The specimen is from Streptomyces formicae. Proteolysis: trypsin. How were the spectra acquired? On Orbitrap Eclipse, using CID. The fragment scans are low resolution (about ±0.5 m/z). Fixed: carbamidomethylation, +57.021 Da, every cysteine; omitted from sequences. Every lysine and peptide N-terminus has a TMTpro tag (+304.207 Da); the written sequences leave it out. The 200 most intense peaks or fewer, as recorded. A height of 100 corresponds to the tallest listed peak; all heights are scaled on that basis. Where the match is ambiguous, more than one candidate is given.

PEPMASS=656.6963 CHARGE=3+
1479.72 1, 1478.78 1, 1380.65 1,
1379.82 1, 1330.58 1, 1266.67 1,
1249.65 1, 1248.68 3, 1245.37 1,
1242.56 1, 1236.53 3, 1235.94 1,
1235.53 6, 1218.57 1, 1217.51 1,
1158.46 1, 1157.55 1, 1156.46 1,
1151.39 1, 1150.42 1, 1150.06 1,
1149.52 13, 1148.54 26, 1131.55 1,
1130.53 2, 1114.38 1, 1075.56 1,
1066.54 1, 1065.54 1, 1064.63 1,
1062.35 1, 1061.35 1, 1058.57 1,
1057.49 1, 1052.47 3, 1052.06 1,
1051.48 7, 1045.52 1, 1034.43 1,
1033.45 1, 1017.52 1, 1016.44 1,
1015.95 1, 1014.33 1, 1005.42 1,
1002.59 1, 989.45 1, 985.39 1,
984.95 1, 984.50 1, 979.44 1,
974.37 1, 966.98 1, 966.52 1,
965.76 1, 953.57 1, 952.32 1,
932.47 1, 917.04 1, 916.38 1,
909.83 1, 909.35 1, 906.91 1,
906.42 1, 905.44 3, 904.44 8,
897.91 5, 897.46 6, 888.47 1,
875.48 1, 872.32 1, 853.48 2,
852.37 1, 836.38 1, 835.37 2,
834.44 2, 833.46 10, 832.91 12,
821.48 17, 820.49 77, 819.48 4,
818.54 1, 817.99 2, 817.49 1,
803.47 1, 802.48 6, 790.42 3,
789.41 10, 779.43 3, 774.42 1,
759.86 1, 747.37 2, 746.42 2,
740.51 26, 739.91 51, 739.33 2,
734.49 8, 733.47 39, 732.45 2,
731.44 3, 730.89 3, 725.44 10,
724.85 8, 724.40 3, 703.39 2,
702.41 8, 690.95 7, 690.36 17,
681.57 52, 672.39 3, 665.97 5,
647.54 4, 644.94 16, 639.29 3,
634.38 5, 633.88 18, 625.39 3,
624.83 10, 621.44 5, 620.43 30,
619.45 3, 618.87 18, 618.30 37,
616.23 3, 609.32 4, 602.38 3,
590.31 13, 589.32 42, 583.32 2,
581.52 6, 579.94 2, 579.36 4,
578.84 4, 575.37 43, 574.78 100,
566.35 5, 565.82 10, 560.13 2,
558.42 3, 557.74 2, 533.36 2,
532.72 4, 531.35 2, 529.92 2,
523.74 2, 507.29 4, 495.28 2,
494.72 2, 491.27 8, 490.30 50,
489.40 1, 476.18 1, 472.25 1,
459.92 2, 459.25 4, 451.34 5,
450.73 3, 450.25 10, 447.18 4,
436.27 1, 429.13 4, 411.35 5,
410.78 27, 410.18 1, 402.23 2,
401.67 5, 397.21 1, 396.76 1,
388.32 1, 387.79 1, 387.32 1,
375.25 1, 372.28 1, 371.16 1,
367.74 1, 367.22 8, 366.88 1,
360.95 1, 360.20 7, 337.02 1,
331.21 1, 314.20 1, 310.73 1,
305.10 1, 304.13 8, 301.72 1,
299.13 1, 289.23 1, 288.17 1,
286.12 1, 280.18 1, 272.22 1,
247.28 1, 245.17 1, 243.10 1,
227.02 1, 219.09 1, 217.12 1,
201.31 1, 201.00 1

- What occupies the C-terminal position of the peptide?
  Arginine, i.e. R.

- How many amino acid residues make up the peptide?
  14 amino acid residues.

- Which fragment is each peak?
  [(304.13, "y2"), (490.30, "y3"), (589.32, "y4"), (702.41, "y5"), (789.41, "y6"), (904.44, "y7"), (1051.48, "y8"), (1148.54, "y9"), (574.78, "y9^2"), (1235.53, "y10"), (618.30, "y10^2"), (507.29, "b2"), (620.43, "b3"), (733.47, "b4"), (367.22, "b4^2"), (820.49, "b5"), (410.78, "b5^2"), (633.88, "b9^2"), (690.36, "b10^2"), (739.91, "b11^2"), (832.91, "b12^2"), (897.46, "b13^2"), (1130.53, "y9-H2O"), (565.82, "y9-H2O^2"), (609.32, "y10-H2O^2"), (602.38, "b3-H2O"), (802.48, "b5-H2O"), (1248.68, "b9-H2O"), (624.83, "b9-H2O^2"), (681.57, "b10-H2O^2"), (491.27, "y3 M+1"), (621.44, "b3 M+1"), (703.39, "y5 M+1"), (734.49, "b4 M+1"), (790.42, "y6 M+1"), (803.47, "b5-H2O M+1"), (821.48, "b5 M+1"), (905.44, "y7 M+1"), (1131.55, "y9-H2O M+1"), (1149.52, "y9 M+1"), (1249.65, "b9-H2O M+1")]

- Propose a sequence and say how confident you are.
  TTLLSPFDSLVWER
Confidence: 0.99

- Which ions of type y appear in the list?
  y2, y3, y4, y5, y6, y7, y8, y9 and y10.

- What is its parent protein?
  Cytoplasmic protein (KY5_3171, A0A291Q921), residues 281 to 294.